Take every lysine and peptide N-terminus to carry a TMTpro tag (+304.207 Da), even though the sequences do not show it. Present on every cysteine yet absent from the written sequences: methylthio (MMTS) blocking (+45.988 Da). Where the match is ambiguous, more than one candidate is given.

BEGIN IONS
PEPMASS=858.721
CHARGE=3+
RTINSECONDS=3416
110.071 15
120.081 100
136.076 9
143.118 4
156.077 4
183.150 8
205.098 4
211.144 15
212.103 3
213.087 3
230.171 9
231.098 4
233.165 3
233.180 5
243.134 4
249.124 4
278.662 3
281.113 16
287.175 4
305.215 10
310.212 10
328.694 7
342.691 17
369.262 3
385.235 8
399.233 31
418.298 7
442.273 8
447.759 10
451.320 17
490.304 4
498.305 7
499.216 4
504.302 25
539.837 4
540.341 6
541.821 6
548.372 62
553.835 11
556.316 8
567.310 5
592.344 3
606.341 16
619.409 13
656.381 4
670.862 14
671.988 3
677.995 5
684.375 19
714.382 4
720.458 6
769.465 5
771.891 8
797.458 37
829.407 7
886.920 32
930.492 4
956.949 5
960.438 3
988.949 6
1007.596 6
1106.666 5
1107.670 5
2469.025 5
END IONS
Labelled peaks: 281.113 -> y(2) +FD | 369.262 -> b(1)^2 +K | 498.305 -> b(3)^2 +EE | 541.821 -> b(4)^2 +S | 606.341 -> b(5)^2 +E | 670.862 -> b(6)^2 +E | 714.382 -> b(7)^2 +S | 771.891 -> b(8)^2 +D | 829.407 -> b(9)^2 +D | 886.920 -> b(10)^2 +D | 960.438 -> b(11)^2 +M[Oxidation] | 988.949 -> b(12)^2 +G | 120.081 -> F immonium | 305.215 -> tag ion
Best match: KEESEESDDDM[Oxidation]GFGLFD
Confidence in the match: confident
Other possibilities: none
Modified residues: oxidation on M11; Molecular formula: C97[13C]14H166N20[15N]4O43S; Explained intensity: 33%; Cleavages seen: 12 of 16; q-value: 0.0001; Observed mass: 2573.141 Da; Residues the ladder does not order: F13-L15, F16-D17

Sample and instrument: The biological material was derived from Homo sapiens. Sample conditions: strain: LNCaP; material: nuclear lysate. Peptides were produced with trypsin as the protease. Measured on Orbitrap Exploris 480 (HCD).